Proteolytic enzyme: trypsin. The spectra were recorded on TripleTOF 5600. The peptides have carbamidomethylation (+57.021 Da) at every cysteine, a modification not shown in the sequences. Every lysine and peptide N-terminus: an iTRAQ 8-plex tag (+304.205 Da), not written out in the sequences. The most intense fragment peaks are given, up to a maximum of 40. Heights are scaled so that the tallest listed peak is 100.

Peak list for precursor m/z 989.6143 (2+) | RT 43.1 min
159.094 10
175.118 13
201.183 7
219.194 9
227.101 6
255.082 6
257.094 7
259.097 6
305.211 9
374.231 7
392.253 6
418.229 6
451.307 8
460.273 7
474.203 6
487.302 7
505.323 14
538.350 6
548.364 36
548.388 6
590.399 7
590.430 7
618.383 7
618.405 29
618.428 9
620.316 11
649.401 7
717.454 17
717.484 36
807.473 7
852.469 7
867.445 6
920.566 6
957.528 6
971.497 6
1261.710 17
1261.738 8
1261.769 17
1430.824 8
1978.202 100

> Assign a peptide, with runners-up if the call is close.
- SLIVPLMLSATPK: 99%

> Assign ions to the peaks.
305.211 tag ion
451.307 y1+
505.323 b2+
548.364 y2+
618.405 b3+
649.401 y3+
717.484 b4+
807.473 y5+
920.566 y6+
1261.738 y9+
1430.824 b11+
1978.202 p+

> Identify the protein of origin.
Importin N-terminal domain-containing protein (Ahy_A06g027687, A0A445CPG8), residues 101 to 113 (shared; other genes: 1).

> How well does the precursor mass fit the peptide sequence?
The error is -0.9 ppm, given a calculated m/z of 989.6152.